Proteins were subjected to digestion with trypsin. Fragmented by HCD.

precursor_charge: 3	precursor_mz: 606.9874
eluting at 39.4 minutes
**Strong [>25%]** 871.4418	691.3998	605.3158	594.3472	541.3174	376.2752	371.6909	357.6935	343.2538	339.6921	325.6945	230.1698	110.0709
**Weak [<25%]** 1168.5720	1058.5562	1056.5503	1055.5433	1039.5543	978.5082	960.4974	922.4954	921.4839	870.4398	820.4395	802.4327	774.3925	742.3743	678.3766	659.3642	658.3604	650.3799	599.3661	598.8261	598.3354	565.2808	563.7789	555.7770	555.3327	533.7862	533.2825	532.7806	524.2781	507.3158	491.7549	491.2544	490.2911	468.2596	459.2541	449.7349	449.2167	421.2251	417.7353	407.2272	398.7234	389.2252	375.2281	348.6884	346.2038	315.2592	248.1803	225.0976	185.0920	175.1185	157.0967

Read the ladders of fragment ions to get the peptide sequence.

At charge 3+, a precursor m/z of 606.9874 gives a neutral mass of 1817.940 Da.

y-ion series, C-terminus onward, starting at 19.018 (water plus a proton):
y1 376.2752: +357.2574 = K(+229.16)
y2 507.3158: +131.0406 = M
y3 594.3472: +87.0314 = S
y4 691.3998: +97.0526 = P
y5 820.4395: +129.0397 = E
y6 921.4839: +101.0444 = T
y7 978.5082: +57.0243 = G
From the final y ion to the full peptide (MH+): 840.44 = a stretch of undetermined residues

b fragments, read from the N-terminus, starting with one proton (1.007):
b1 343.2538: +342.2465 = L/I with the terminal +229.16
b2 490.2911: +147.0373 = M(+15.99)
b3 605.3158: +115.0247 = D
b4 742.3743: +137.0585 = H

Given the precursor mass, the b ion at 742.3743 and the y ion at 978.5082 break bonds that are 99.07 apart: V

The matched peptide reads [TMT6plex]-LM[Oxidation]DHVGTEPSMK[TMT6plex] and has a calculated mass of 1817.942 Da. The masses do not tell L from I, so that choice is not read from the ladders.

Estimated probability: 99%
Labelled peaks:
110.0709  Imm-H
157.0967  VG internal
185.0920  PS internal
230.1698  intact tag
315.2592  a1
343.2538  b1
346.2038  y4++
371.6909  b4++
376.2752  y1
421.2251  b5++
449.7349  b6++
490.2911  b2
491.2544  b7-H2O++
507.3158  y2
541.3174  b3-CH4SO
555.7770  b8-H2O++
594.3472  y3
605.3158  b3
678.3766  b4-CH4SO
691.3998  y4
742.3743  b4
802.4327  y5-H2O
820.4395  y5
921.4839  y6
922.4954  y6 13C
960.4974  y7-H2O
978.5082  y7